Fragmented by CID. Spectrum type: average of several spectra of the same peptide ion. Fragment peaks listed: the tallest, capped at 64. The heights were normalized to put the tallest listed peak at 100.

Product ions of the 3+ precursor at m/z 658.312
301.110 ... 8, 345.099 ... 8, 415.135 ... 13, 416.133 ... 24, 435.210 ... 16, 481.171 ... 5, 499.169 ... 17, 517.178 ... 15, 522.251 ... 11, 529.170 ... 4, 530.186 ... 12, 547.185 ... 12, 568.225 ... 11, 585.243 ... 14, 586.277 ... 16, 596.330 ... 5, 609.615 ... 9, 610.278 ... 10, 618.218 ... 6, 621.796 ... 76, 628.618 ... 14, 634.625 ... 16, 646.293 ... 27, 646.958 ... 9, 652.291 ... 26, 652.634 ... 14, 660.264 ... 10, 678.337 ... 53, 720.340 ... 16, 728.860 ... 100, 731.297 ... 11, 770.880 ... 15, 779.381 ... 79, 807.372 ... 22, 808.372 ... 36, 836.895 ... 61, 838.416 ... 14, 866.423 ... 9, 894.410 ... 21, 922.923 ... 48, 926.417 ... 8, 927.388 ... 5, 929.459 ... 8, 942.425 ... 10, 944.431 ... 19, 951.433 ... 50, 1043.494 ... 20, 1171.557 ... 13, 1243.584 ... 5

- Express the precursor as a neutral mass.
  In daltons, 1971.914, from (m/z − 1.00728) × 3.

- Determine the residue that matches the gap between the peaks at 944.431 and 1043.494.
  Spacing 99.063 -> valine (V), residue mass 99.068.

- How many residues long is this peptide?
  Length: 20 residues.

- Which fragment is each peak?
  301.110: b4 | 345.099: GGDD internal | 416.133: b5 | 435.210: y4 | 499.169: b6-18 | 517.178: b6 | 522.251: y10^2+ | 586.277: y11^2+ | 618.218: b7 | 621.796: y12^2+ | 634.625: y19^3+ | 646.293: y6-17 | 652.291: precursor-18^3+ | 652.634: precursor-17^3+ | 678.337: y13^2+ | 720.340: y7 | 728.860: y14^2+ | 731.297: b8 | 770.880: y15-17^2+ | 779.381: y15^2+ | 807.372: y8 | 836.895: y16^2+ | 894.410: y17^2+ | 922.923: y18^2+ | 926.417: y9-18 | 927.388: y9-17 | 942.425: y19-18^2+ | 944.431: y9 | 951.433: y19^2+ | 1043.494: y10 | 1171.557: y11

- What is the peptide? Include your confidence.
  AGGDDTTIAQVHSGIDSSNK (very high)